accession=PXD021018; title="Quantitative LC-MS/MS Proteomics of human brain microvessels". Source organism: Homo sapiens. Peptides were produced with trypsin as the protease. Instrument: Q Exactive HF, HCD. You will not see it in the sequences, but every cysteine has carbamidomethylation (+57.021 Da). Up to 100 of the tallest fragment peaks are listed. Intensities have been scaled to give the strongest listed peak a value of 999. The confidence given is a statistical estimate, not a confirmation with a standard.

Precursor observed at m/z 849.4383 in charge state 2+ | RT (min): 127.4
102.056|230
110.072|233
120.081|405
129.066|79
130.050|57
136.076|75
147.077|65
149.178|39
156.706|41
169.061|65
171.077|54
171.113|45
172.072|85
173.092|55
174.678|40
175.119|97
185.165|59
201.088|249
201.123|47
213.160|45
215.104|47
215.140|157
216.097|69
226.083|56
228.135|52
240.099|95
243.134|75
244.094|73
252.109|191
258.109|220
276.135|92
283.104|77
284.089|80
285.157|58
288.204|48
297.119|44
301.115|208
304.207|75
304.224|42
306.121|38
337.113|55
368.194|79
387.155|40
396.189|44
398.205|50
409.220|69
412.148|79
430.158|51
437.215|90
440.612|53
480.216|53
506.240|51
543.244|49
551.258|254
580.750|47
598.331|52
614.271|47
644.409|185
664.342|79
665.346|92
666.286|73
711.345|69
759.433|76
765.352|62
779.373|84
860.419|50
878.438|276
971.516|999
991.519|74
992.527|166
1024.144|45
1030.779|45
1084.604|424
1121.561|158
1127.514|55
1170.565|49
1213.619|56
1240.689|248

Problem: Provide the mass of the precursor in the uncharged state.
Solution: A neutral mass of 1696.862 Da follows from (m/z − 1.00728) × 2.

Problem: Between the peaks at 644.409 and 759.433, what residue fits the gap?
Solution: The two peaks differ by 115.024; this matches aspartate (D), residue mass 115.027.

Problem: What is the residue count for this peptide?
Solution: Residues: 16.

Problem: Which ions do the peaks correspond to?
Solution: 175.12 [y1], 288.20 [y2], 644.41 [y6], 759.43 [y7], 971.52 [y9], 1084.60 [y10], 1240.69 [y12], 201.09 [b2], 614.27 [b6], 173.09 [a2], 285.16 [internal QGV], 102.06 [Imm-E]

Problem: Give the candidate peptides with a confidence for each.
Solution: AEEQGVLPDDLSGVIR
ID confidence: near certain